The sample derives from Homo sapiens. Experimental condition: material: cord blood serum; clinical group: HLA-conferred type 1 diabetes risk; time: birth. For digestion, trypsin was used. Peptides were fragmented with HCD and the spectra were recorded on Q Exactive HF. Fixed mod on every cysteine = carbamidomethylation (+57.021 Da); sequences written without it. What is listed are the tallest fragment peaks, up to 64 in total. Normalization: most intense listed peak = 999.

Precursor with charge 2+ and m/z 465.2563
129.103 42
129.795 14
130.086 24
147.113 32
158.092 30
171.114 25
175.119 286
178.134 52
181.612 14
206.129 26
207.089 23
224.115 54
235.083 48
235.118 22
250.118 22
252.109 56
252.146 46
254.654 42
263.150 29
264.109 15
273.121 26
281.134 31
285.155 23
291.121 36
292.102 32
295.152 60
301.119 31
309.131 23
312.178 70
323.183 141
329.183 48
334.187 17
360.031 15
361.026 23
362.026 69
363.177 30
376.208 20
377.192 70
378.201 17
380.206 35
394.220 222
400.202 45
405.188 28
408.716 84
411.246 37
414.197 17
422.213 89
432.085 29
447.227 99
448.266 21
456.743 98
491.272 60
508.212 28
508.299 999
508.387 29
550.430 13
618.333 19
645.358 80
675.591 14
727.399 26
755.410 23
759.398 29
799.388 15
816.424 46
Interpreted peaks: 158.092 [y_1-17], 171.114 [b_2], 175.119 [y_1], 224.115 [int NH-28], 235.118 [int HP], 252.109 [int NH], 254.654 [y_4^2+], 285.155 [b_3], 295.152 [y_2-17], 309.131 [int GNH], 312.178 [y_2], 323.183 [y_5^2+], 334.187 [int HPV], 378.201 [b_7^2+], 380.206 [y_6^2+], 394.220 [y_3-17], 400.202 [y_7-17^2+], 405.188 [b_4-17], 408.716 [y_7^2+], 411.246 [y_3], 422.213 [b_4], 456.743 [precursor-17^2+], 491.272 [y_4-17], 508.299 [y_4], 618.333 [b_6], 645.358 [y_5], 759.398 [y_6], 799.388 [y_7-17], 816.424 [y_7]
Possible identities:
* LGNHPVHR - 99%
Mods: none
Elemental formula: C40H64N16O10
Calculated mass: 928.4991 Da
Error: -1.2 ppm
Explained intensity: 71%
Bonds covered: 7 of 7
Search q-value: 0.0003
Taxon: Homo sapiens